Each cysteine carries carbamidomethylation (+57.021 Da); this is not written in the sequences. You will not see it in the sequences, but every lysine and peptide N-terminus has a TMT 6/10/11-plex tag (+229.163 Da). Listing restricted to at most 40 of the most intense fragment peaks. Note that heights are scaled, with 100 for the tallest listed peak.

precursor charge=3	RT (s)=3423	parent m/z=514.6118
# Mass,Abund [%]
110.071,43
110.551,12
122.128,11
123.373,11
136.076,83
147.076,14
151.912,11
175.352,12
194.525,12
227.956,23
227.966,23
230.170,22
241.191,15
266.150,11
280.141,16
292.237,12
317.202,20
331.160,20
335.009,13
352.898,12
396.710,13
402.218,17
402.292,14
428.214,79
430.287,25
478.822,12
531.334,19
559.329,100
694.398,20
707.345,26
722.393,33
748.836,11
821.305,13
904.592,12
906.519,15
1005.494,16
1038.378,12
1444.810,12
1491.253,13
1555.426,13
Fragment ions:
  147.08 y1
  331.16 y3
  428.21 y4
  707.35 y7
  317.20 b1
  430.29 b2
  559.33 b3
  722.39 b4
  906.52 b6
  402.29 a2
  531.33 a3
  694.40 a4
  280.14 int(AAH)
  110.07 imm. H
  136.08 imm. Y
  230.17 cleaved tag
Top hit: SLEYIAAHPPSQ (0.99)
PTMs: only the fixed ones | Calculated mass: 1540.8088 Da | Error: +3.1 ppm | Share of listed intensity explained: 63% | Backbone bonds with an ion: 9 of 11 | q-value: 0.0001 | Source protein: Cuticular protein 47Eg (Cpr47Eg, Q7JZV0) | Position in protein: 106-117 | Protein's organism: Drosophila melanogaster | Order not shown by the fragments: A7-H8, P10-S11

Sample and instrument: Source species: Drosophila melanogaster. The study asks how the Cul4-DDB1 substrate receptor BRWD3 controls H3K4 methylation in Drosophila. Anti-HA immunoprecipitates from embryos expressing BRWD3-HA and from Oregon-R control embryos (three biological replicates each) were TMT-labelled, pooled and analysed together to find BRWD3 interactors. Sample conditions: material: embryos; time: 18-24 h after egg laying; extract: anti-HA immunoprecipitation; mixed conditions: BRWD3-HA IP and Oregon-R control IP, 3 replicates each. Digest: trypsin. Fragmentation: HCD; instrument: Orbitrap Fusion.